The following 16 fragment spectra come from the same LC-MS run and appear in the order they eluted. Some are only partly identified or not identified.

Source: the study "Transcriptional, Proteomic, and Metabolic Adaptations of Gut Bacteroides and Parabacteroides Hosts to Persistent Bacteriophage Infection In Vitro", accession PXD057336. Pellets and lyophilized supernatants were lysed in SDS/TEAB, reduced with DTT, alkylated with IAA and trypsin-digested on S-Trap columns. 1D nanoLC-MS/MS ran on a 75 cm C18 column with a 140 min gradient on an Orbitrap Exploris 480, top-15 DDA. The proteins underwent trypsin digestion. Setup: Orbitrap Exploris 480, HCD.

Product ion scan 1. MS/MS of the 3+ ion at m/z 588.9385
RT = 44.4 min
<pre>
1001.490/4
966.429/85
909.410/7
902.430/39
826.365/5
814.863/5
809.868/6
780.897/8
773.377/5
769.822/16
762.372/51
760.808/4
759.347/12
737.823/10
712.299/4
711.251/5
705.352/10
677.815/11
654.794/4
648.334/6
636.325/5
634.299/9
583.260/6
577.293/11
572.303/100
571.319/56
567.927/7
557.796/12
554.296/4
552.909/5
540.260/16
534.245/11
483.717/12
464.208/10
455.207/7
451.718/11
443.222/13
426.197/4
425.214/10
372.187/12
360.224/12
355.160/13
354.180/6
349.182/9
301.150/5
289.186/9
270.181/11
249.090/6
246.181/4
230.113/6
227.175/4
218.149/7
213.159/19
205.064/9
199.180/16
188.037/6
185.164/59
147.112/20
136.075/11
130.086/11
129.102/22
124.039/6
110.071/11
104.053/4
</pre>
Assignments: 104.05 -> imm. M, 129.10 -> y(1)-H2O+, 130.09 -> y(1)-NH3+, 147.11 -> y(1)+, 199.18 -> a(2)+, 227.18 -> b(2)+, 372.19 -> y(6)-NH3++, 583.26 -> parent-NH3+++, 654.79 -> y(11)++, 737.82 -> y(13)-CH4SO++, 769.82 -> y(13)++, 826.37 -> y(14)++
Top hit: LLDDGM[Oxidation]TENDDRNLK
Certainty: very likely, 90%
Modified residues: oxidation on M6 | Mass error: -3.4 ppm | Matched intensity: 15% | Bond coverage: 4 of 14 | Order not shown by the fragments: G5-L14
Likely co-fragmented peptide: VIGM[Oxidation]GGALDSSR, charge 2, m/z 589.79; its peaks: 213.16 -> b(2)+, 270.18 -> b(3)+, 349.18 -> y(3)+, 464.21 -> y(4)+, 577.29 -> y(5)+, 648.33 -> y(6)+, 705.35 -> y(7)+, 762.37 -> y(8)+, 909.41 -> y(9)+, 966.43 -> y(10)+

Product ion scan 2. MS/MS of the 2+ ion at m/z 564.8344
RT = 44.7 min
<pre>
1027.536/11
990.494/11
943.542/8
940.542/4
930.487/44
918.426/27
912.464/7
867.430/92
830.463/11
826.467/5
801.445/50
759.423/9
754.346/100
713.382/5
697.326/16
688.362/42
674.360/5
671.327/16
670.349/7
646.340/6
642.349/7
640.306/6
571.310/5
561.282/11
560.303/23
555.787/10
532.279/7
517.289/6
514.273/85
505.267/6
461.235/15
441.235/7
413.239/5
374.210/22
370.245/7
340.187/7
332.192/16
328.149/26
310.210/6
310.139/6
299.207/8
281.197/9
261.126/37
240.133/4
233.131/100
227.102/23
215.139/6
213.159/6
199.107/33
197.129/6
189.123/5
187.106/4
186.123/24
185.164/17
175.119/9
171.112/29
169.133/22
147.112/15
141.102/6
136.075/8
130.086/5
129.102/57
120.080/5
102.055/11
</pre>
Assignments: 102.06 -> imm. E, 171.11 -> y(2)-H2O+, 186.12 -> b(2)+, 189.12 -> y(2)+, 281.20 -> b(3)-H2O+, 299.21 -> b(3)+, 370.25 -> b(4)+, 646.34 -> y(6)+, 759.42 -> y(7)+, 830.46 -> y(8)+, 940.54 -> b(9)+, 943.54 -> y(9)+
Top hit: GKLAIEKEAAV
Certainty: very likely, 90%
Modified residues: none | Mass error: -0.7 ppm | Matched intensity: 11% | Bond coverage: 5 of 10 | Order not shown by the fragments: G1-K2, E6-A9, A10-V11

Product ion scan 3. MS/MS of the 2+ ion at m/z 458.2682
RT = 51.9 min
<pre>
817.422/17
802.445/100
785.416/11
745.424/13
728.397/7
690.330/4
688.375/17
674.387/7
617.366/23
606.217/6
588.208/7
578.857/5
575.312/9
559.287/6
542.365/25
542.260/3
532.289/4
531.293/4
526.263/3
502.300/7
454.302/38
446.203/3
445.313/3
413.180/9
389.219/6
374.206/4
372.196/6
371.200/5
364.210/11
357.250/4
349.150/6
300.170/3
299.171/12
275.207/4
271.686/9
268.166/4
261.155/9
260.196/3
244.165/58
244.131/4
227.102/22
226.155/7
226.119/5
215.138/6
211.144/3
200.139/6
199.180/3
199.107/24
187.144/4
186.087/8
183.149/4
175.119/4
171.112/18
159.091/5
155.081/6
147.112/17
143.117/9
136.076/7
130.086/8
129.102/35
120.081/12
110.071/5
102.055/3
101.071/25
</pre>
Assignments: 101.07 -> imm. Q, 129.10 -> y(1)-H2O+, 130.09 -> y(1)-NH3+, 136.08 -> imm. Y, 143.12 -> a(2)+, 147.11 -> y(1)+, 171.11 -> b(2)+, 183.15 -> int. PL-CO, 186.09 -> int. GQ, 211.14 -> int. PL, 226.16 -> y(2)-H2O+, 244.17 -> y(2)+, 299.17 -> b(3)+, 349.15 -> int. GQY, 357.25 -> y(3)+, 374.21 -> int. YPL, 446.20 -> int. GQYP, 454.30 -> y(4)+, 531.29 -> a(5)+, 542.26 -> b(5)-NH3+, 559.29 -> b(5)+, 617.37 -> y(5)+, 728.40 -> y(6)-NH3+, 745.42 -> y(6)+, 785.42 -> y(7)-NH3+, 802.45 -> y(7)+
Top hit: IGQYPLPK
Certainty: near certain, 99%
Modified residues: none | Mass error: -0.8 ppm | Matched intensity: 60% | Bond coverage: 7 of 7 | Order not shown by the fragments: none

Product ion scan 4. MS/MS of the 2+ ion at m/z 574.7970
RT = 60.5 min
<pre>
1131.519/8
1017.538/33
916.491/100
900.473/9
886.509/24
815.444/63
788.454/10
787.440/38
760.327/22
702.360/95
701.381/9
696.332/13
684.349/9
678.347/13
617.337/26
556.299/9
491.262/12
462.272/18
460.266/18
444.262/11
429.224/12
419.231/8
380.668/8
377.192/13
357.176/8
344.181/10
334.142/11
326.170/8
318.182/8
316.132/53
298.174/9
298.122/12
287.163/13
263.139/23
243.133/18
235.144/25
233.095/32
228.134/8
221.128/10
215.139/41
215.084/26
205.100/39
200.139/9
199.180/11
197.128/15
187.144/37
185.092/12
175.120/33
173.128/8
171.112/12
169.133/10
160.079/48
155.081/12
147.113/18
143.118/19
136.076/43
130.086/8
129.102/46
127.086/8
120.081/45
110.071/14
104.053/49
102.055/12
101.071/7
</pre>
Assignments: 102.06 -> imm. E, 104.05 -> imm. M, 143.12 -> int. VA-CO, 169.13 -> int. PV-CO, 171.11 -> int. VA, 175.12 -> y(1)+, 187.14 -> int. TL-CO, 197.13 -> int. PV, 205.10 -> a(2)+, 215.08 -> b(2)-H2O+, 215.14 -> int. TL, 233.10 -> b(2)+, 243.13 -> int. LE, 287.16 -> y(5)++, 316.13 -> b(3)-H2O+, 326.17 -> int. EPV, 334.14 -> b(3)+, 344.18 -> int. TLE, 377.19 -> y(3)+, 684.35 -> y(6)-H2O+, 702.36 -> y(6)+, 815.44 -> y(7)+, 916.49 -> y(8)+, 1017.54 -> y(9)+
Top hit: MTTLEPVAMR
Certainty: very likely, 90%
Modified residues: none | Mass error: +5.7 ppm | Matched intensity: 53% | Bond coverage: 7 of 9 | Order not shown by the fragments: P6-V7, A8-M9

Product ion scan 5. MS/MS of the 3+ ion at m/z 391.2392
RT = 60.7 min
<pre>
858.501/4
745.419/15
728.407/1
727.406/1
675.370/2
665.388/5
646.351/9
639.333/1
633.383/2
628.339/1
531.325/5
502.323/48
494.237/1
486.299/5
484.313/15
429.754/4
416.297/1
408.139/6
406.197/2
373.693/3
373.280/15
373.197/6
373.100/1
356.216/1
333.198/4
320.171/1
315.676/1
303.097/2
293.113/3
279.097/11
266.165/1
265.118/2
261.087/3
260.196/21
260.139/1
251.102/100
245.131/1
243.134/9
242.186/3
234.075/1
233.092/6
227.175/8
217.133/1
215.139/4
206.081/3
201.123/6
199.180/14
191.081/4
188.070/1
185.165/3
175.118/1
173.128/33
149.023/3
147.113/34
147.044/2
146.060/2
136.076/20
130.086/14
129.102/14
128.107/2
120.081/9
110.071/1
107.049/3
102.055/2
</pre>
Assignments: 129.10 -> y(1)-H2O+, 130.09 -> y(1)-NH3+, 147.11 -> y(1)+, 173.13 -> a(2)+, 201.12 -> b(2)+, 242.19 -> y(2)-H2O+, 260.20 -> y(2)+, 266.17 -> y(4)++, 416.30 -> y(3)+, 429.75 -> y(7)++, 486.30 -> y(8)++, 531.33 -> y(4)+, 628.34 -> y(5)-H2O+, 646.35 -> y(5)+, 727.41 -> y(6)-H2O+, 745.42 -> y(6)+, 858.50 -> y(7)+
Top hit: SILLVDDRIK
Certainty: near certain, 99%
Modified residues: none | Mass error: -1.2 ppm | Matched intensity: 33% | Bond coverage: 8 of 9 | Order not shown by the fragments: S1-I2

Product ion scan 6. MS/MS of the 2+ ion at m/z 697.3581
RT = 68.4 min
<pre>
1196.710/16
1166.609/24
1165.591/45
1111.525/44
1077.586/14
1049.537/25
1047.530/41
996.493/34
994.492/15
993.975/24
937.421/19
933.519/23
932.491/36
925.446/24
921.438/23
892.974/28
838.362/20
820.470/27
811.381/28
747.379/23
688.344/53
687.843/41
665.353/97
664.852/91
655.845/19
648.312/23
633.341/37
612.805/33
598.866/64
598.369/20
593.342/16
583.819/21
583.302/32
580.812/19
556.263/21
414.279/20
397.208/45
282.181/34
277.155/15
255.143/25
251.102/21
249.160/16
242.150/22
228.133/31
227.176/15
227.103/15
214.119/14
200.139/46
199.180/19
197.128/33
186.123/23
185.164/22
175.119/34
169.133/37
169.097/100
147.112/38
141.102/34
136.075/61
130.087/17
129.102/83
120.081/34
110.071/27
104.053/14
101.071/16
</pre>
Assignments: 101.07 -> imm. Q, 136.08 -> imm. Y, 175.12 -> y(1)+, 593.34 -> y(5)+, 688.34 -> parent-H2O++, 820.47 -> y(7)+, 1077.59 -> y(10)+
Top hit: NSDGSIQVLAYAR
Certainty: very likely, 90%
Modified residues: none | Mass error: +1.4 ppm | Matched intensity: 11% | Bond coverage: 4 of 12 | Order not shown by the fragments: N1-D3, G4-I6, Q7-V8, L9-A12

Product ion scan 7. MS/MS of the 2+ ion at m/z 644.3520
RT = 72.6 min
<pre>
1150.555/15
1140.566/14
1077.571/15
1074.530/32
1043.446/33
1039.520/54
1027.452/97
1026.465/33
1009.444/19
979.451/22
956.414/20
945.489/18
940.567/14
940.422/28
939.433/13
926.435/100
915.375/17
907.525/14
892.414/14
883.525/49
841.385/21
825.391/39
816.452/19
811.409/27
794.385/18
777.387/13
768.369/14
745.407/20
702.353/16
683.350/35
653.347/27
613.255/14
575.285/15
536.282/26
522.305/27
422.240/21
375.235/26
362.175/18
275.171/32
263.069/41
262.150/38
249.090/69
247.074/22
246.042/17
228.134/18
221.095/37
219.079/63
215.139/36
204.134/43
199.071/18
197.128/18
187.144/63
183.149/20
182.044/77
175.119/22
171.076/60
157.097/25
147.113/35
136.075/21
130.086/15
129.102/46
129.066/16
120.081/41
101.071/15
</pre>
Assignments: 129.10 -> a(2)+, 130.09 -> y(1)-NH3+, 147.11 -> y(1)+, 157.10 -> b(2)+, 883.53 -> y(9)+
Top hit: VGM[Oxidation]TPAGVAELVK
Certainty: very likely, 90%
Modified residues: oxidation on M3 | Mass error: -0.8 ppm | Matched intensity: 9% | Bond coverage: 3 of 12 | Order not shown by the fragments: V1-G2, M3-T4, P5-V12
Likely co-fragmented peptide: M[Oxidation]TIDQFNFAGK, charge 2, m/z 644.30; its peaks: 204.13 -> y(2)+, 249.09 -> b(2)+, 275.17 -> y(3)+, 362.18 -> b(3)+, 422.24 -> y(4)+, 536.28 -> y(5)+, 683.35 -> y(6)+, 811.41 -> y(7)+, 926.44 -> y(8)+, 1039.52 -> y(9)+, 1140.57 -> y(10)+

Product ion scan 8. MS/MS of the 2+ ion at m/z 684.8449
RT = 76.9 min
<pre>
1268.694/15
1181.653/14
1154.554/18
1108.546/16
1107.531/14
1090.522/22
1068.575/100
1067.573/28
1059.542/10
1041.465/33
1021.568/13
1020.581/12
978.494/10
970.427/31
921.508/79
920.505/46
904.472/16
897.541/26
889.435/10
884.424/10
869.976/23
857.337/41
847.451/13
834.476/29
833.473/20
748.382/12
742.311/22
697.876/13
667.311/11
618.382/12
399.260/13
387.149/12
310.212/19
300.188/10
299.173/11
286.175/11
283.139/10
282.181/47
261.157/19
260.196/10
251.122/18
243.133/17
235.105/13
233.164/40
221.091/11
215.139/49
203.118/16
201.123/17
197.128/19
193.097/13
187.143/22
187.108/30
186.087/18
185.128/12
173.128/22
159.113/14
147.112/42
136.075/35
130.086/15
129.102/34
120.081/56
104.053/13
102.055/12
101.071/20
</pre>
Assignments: 120.08 -> imm. F, 129.10 -> y(1)-H2O+, 130.09 -> y(1)-NH3+, 147.11 -> y(1)+, 187.11 -> y(2)-NH3+, 187.14 -> a(2)+, 197.13 -> b(2)-H2O+, 215.14 -> b(2)+, 286.18 -> int. TIA, 310.21 -> b(3)-H2O+, 399.26 -> b(4)+, 742.31 -> y(7)+, 857.34 -> y(8)+, 970.43 -> y(9)+, 1041.47 -> y(10)+, 1154.55 -> y(11)+
Top hit: ITIAIDGFSSC[Carbamidomethyl]GK
Certainty: near certain, 99%
Modified residues: carbamidomethylation on C11 | Mass error: -0.2 ppm | Matched intensity: 32% | Bond coverage: 6 of 12 | Order not shown by the fragments: I1-T2, G7-G12
Likely co-fragmented peptide: VSIFSSQASSLIK, charge 2, m/z 683.88; its peaks: 260.20 -> y(2)+, 300.19 -> b(3)+, 618.38 -> y(6)+, 833.47 -> y(8)+, 920.51 -> y(9)+, 1067.57 -> y(10)+

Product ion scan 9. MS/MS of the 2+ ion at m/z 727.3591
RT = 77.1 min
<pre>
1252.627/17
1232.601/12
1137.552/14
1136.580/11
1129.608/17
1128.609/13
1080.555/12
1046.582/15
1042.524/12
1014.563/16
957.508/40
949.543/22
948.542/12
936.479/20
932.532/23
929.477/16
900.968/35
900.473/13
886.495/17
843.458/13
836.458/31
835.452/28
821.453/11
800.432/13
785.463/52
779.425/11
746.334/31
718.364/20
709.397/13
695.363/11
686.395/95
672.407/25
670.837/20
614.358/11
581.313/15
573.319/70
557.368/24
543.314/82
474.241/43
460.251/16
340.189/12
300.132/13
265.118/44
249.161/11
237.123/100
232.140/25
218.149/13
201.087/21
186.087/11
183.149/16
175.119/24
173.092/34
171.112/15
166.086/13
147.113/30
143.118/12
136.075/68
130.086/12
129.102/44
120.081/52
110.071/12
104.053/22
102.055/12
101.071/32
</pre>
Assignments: 101.07 -> imm. Q, 102.06 -> imm. E, 104.05 -> imm. M, 136.08 -> imm. Y, 175.12 -> y(1)+, 232.14 -> y(2)+, 265.12 -> a(2)+, 460.25 -> y(4)+, 672.41 -> y(6)+, 886.50 -> y(8)+, 1014.56 -> y(9)+
Top hit: YEM[Oxidation]QDVVIIDGR
Certainty: toss-up, 45%
Not ruled out: YEM[Oxidation]QDVVLIDGR (toss-up, 45%)
Mass alone cannot separate the I and L versions.
Likely co-fragmented peptide: NGQTAFVNSNTNFVLVNQGR, charge 3, m/z 727.37; its peaks: 300.13 -> b(3)+, 474.24 -> y(4)+, 686.40 -> y(6)+, 785.46 -> y(7)+, 932.53 -> y(8)+

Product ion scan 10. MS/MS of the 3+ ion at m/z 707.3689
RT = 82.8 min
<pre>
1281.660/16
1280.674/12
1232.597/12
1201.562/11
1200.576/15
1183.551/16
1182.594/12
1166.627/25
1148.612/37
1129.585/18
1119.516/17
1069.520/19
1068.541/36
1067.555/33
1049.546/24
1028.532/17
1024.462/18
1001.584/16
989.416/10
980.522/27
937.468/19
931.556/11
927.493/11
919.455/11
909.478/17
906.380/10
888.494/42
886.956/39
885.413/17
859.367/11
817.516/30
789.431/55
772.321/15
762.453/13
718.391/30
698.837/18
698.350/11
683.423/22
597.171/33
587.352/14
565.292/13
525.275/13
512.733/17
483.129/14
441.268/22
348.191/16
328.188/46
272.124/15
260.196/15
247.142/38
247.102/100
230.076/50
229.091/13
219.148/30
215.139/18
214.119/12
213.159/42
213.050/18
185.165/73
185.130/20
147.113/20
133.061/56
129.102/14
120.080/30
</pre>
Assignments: 120.08 -> imm. F, 129.10 -> y(1)-H2O+, 147.11 -> y(1)+, 214.12 -> int. AAA, 219.15 -> a(2)+, 247.14 -> b(2)+, 260.20 -> y(2)+, 348.19 -> b(3)+, 587.35 -> y(6)+, 718.39 -> y(7)+, 789.43 -> y(8)+, 886.96 -> y(17)++, 888.49 -> y(9)+, 937.47 -> y(18)++, 1001.58 -> y(10)+, 1119.52 -> b(10)+, 1232.60 -> b(11)+
Top hit: VFTPGDKC[Carbamidomethyl]DVLVAMNAAALK
Certainty: very likely, 90%
Modified residues: carbamidomethylation on C8 | Mass error: +2.0 ppm | Matched intensity: 27% | Bond coverage: 9 of 19 | Order not shown by the fragments: V1-F2, P4-V10, N15-A18
Likely co-fragmented peptide: VLDLIAHM[Oxidation]ASVNN, charge 2, m/z 706.87; its peaks: 133.06 -> y(1)+, 213.16 -> b(2)+, 247.10 -> y(2)+, 328.19 -> b(3)+, 441.27 -> b(4)+, 762.45 -> b(7)+, 859.37 -> y(8)+, 980.52 -> b(9)+, 1067.56 -> b(10)+, 1166.63 -> b(11)+, 1280.67 -> b(12)+

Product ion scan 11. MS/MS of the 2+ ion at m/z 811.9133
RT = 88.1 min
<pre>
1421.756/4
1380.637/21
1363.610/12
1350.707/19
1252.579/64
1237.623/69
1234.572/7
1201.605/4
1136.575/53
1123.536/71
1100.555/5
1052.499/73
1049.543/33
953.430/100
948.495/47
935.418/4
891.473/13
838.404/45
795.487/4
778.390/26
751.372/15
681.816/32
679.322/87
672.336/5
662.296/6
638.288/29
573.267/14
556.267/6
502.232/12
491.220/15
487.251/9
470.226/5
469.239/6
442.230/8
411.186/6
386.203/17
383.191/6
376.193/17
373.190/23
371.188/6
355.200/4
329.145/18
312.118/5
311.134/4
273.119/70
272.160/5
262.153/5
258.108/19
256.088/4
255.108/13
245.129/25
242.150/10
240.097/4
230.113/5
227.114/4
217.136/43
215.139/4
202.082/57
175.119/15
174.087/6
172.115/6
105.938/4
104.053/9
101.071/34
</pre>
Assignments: 104.05 -> imm. M, 174.09 -> a(2)+, 175.12 -> y(1)+, 202.08 -> b(2)+, 215.14 -> int. LT, 245.13 -> int. PF, 255.11 -> b(3)-H2O+, 272.16 -> int. SAL, 273.12 -> b(3)+, 386.20 -> b(4)+, 469.24 -> b(5)-H2O+, 470.23 -> b(5)-NH3+, 487.25 -> b(5)+, 556.27 -> b(6)-H2O+, 662.30 -> y(5)-NH3+, 679.32 -> y(5)+, 778.39 -> y(6)+, 891.47 -> y(7)+, 948.50 -> y(8)+, 1049.54 -> y(9)+, 1136.58 -> y(10)+, 1237.62 -> y(11)+, 1350.71 -> y(12)+, 1421.76 -> y(13)+
Top hit: NSALTSTGLVPFMER
Certainty: near certain, 99%
Modified residues: none | Mass error: -0.8 ppm | Matched intensity: 44% | Bond coverage: 10 of 14 | Order not shown by the fragments: N1-S2, P11-E14
Likely co-fragmented peptide: MLQEAVDSLFDNSR, charge 2, m/z 812.88; its peaks: 262.15 -> y(2)+, 373.19 -> b(3)+, 376.19 -> y(3)+, 491.22 -> y(4)+, 502.23 -> b(4)+, 573.27 -> b(5)+, 638.29 -> y(5)+, 672.34 -> b(6)+, 751.37 -> y(6)+, 838.40 -> y(7)+, 953.43 -> y(8)+, 1052.50 -> y(9)+, 1123.54 -> y(10)+, 1252.58 -> y(11)+, 1363.61 -> b(12)+, 1380.64 -> y(12)+

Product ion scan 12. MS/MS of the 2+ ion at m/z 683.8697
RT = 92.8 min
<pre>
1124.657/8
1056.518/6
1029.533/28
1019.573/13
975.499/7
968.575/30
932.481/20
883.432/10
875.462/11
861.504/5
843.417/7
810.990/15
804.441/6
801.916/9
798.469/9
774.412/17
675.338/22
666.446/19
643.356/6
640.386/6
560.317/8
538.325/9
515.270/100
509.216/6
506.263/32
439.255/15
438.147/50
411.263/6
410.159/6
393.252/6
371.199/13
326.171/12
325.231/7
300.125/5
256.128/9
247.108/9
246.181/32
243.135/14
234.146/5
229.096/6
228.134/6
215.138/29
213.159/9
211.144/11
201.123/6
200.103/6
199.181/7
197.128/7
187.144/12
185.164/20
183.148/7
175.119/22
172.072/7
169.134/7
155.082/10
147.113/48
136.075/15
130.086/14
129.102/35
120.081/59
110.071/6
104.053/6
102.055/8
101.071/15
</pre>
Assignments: 101.07 -> imm. Q, 175.12 -> y(1)+, 197.13 -> a(2)+, 256.13 -> int. PGT, 506.26 -> y(10)-H2O++, 515.27 -> y(10)++, 560.32 -> y(5)+, 675.34 -> y(6)+, 774.41 -> y(7)+, 875.46 -> y(8)+, 932.48 -> y(9)+, 1029.53 -> y(10)+
Top hit: [Gln->pyro-Glu]-QILPGTVDNASLR
Certainty: near certain, 99%
Modified residues: cyclisation to pyroglutamate on the N-terminus | Mass error: -0.3 ppm | Matched intensity: 30% | Bond coverage: 7 of 12 | Order not shown by the fragments: Q1-L3, N9-L12

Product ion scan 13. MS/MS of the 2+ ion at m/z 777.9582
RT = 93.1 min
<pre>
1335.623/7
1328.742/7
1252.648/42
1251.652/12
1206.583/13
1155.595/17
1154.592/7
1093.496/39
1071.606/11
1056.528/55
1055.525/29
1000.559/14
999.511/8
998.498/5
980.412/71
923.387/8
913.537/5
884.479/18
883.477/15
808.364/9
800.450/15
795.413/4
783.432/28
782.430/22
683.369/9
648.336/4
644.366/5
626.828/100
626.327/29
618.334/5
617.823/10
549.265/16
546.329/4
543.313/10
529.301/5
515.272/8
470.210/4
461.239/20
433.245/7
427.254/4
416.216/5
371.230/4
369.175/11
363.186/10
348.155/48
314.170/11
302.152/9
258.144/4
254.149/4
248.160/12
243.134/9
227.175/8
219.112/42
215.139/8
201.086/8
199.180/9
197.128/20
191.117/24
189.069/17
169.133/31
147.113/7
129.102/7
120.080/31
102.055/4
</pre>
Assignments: 129.10 -> y(1)-H2O+, 147.11 -> y(1)+, 199.18 -> a(2)+, 227.18 -> b(2)+, 371.23 -> b(4)+, 543.31 -> y(5)+, 644.37 -> y(6)+, 783.43 -> y(8)-NH3+, 800.45 -> y(8)+, 913.54 -> y(9)+, 1000.56 -> y(10)+, 1071.61 -> y(11)+, 1328.74 -> y(14)+
Top hit: LLSGLASLGVTPADIK
Certainty: very likely, 90%
Modified residues: none | Mass error: -0.7 ppm | Matched intensity: 13% | Bond coverage: 9 of 15 | Order not shown by the fragments: S3-G4, G9-V10, P12-I15
Likely co-fragmented peptide: FAELLGDC[Carbamidomethyl]VWDTK, charge 2, m/z 777.36; its peaks: 219.11 -> b(2)+, 248.16 -> y(2)+, 348.16 -> b(3)+, 363.19 -> y(3)+, 461.24 -> b(4)+, 549.27 -> y(4)+, 648.34 -> y(5)+, 808.36 -> y(6)+, 923.39 -> y(7)+, 980.41 -> y(8)+, 1093.50 -> y(9)+, 1206.58 -> y(10)+, 1335.62 -> y(11)+

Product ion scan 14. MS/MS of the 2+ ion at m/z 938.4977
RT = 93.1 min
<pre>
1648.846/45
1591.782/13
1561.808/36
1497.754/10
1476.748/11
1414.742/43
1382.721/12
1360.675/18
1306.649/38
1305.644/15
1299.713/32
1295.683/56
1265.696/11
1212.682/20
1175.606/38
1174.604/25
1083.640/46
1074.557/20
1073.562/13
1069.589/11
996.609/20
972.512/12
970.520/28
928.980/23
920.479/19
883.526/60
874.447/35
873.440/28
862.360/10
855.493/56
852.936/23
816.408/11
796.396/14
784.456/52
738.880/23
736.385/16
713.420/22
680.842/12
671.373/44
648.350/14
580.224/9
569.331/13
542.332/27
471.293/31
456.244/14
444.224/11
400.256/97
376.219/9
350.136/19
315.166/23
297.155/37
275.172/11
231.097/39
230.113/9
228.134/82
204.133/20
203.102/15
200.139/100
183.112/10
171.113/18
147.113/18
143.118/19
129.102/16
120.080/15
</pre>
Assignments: 120.08 -> imm. F, 129.10 -> y(1)-H2O+, 147.11 -> y(1)+, 200.14 -> a(2)+, 204.13 -> y(2)+, 228.13 -> b(2)+, 297.16 -> b(3)-H2O+, 315.17 -> b(3)+, 350.14 -> int. SFD, 400.26 -> y(4)+, 444.22 -> b(4)-H2O+, 471.29 -> y(5)+, 542.33 -> y(6)+, 671.37 -> y(7)+, 784.46 -> y(8)+, 816.41 -> y(16)-NH3++, 862.36 -> b(8)-H2O+, 883.53 -> y(9)+, 996.61 -> y(10)+, 1083.64 -> y(11)+, 1212.68 -> y(12)+, 1299.71 -> y(13)+, 1414.74 -> y(14)+, 1561.81 -> y(15)+, 1648.85 -> y(16)+
Top hit: NLSFDSESIVIEAAPVGK
Certainty: very likely, 90%
Modified residues: none | Mass error: +9.7 ppm | Matched intensity: 54% | Bond coverage: 15 of 17 | Order not shown by the fragments: N1-L2, P15-V16

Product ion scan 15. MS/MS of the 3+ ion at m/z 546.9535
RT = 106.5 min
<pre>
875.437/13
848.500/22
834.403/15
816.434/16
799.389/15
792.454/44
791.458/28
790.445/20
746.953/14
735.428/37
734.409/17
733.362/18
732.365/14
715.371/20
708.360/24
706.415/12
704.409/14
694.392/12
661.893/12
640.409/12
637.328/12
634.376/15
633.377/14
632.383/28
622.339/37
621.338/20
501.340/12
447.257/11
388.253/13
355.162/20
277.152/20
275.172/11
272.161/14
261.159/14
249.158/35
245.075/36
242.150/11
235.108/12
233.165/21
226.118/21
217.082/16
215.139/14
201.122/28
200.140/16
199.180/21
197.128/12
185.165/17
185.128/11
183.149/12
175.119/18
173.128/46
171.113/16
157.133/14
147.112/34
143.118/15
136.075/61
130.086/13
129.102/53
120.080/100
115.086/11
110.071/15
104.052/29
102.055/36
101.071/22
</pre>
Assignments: 102.06 -> imm. E, 104.05 -> imm. M, 110.07 -> imm. H, 175.12 -> y(1)+
Top hit: MGLLIEEEAIEHVR
Certainty: toss-up, 55%
Likely co-fragmented peptide: LYTPQEISAMILQK, charge 3, m/z 545.63; its peaks: 147.11 -> y(1)+, 275.17 -> y(2)+, 277.15 -> b(2)+, 388.25 -> y(3)+, 501.34 -> y(4)+, 632.38 -> y(5)+, 790.45 -> y(7)+

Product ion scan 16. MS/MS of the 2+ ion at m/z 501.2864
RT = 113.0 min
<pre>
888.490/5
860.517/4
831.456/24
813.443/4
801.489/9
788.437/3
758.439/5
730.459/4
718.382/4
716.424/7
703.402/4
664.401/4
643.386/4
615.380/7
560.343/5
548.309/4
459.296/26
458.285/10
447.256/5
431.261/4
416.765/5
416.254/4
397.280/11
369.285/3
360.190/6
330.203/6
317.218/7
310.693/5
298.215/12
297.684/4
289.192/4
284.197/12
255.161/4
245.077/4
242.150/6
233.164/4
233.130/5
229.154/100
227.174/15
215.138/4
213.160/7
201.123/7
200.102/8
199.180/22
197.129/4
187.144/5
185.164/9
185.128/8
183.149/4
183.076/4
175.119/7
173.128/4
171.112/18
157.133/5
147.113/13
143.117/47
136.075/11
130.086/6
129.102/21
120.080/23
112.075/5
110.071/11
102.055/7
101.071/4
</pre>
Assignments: 129.10 -> y(1)-H2O+, 130.09 -> y(1)-NH3+, 143.12 -> a(2)+, 147.11 -> y(1)+, 171.11 -> b(2)+, 229.15 -> y(2)-NH3+, 317.22 -> y(3)+, 431.26 -> y(4)+, 615.38 -> y(6)+, 716.42 -> y(7)+, 813.44 -> y(8)-H2O+, 831.46 -> y(8)+
Top hit: GIDTLANAVK
Certainty: near certain, 99%
Modified residues: none | Mass error: +2.9 ppm | Matched intensity: 41% | Bond coverage: 6 of 9 | Order not shown by the fragments: G1-I2, L5-A6, A8-V9